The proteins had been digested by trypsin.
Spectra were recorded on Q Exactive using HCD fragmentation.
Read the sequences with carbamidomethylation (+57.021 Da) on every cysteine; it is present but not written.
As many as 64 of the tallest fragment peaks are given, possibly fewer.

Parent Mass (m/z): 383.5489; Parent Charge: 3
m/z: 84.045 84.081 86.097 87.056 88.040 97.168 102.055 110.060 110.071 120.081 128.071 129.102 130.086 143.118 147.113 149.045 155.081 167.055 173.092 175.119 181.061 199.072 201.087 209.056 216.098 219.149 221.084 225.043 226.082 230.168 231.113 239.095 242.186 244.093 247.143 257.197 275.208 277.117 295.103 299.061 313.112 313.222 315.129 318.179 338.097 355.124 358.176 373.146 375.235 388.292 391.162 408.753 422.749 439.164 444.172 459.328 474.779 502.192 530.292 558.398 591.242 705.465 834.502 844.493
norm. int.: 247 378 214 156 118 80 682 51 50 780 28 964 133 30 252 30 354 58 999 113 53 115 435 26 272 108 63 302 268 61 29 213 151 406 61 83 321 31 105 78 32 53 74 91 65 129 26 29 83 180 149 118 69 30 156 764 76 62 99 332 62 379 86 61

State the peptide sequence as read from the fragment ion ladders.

From precursor m/z 383.5489 and charge 3+, the neutral mass comes to 1147.625 Da.

The y series is read from the C-terminus and starts from water plus a proton (19.018):
y1 147.113: +128.095 = K
y2 275.208: +128.095 = K
y3 388.292: +113.084 = L/I
y4 459.328: +71.036 = A
y5 558.398: +99.070 = V
y6 705.465: +147.067 = F
y7 834.502: +129.037 = E
Step from the last y ion to MH+: 314.13 = a gap, perhaps Q + W

b series | from N-terminus | start H+ (1.007):
b2 201.087: +200.080 = a gap, perhaps A + E
b3 315.129: +114.042 = N
b4 444.172: +129.043 = E
b5 591.242: +147.070 = F

What the steps support is <gap 200.080>NEFVALKK; they leave the rest open. Read L as L or I.

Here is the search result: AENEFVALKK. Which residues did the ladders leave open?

The gap of 200.080 is AE, calculated 200.080.
Calculated mass 1147.624 Da; observed 1147.625 Da.

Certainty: confident
Matched peaks: 147.113: y1, 275.208: y2, 388.292: y3, 459.328: y4, 230.168: y4^2+, 558.398: y5, 705.465: y6, 834.502: y7, 474.779: y8^2+, 201.087: b2, 315.129: b3, 444.172: b4, 591.242: b5, 129.102: y1-H2O, 130.086: y1-NH3, 257.197: y2-H2O, 408.753: y7-H2O^2+, 530.292: y9-H2O^2+, 173.092: a2, 216.098: int. EN-CO, 219.149: int. FV-CO, 226.082: int. EN-H2O, 242.186: int. LK, 244.093: int. EN, 247.143: int. FV, 277.117: int. EF, 313.222: int. ALK, 318.179: int. FVA, 391.162: int. NEF, 84.045: Imm-E-H2O, 84.081: Imm-K-NH3, 86.097: Imm-L/I, 87.056: Imm-N, 102.055: Imm-E, 120.081: Imm-F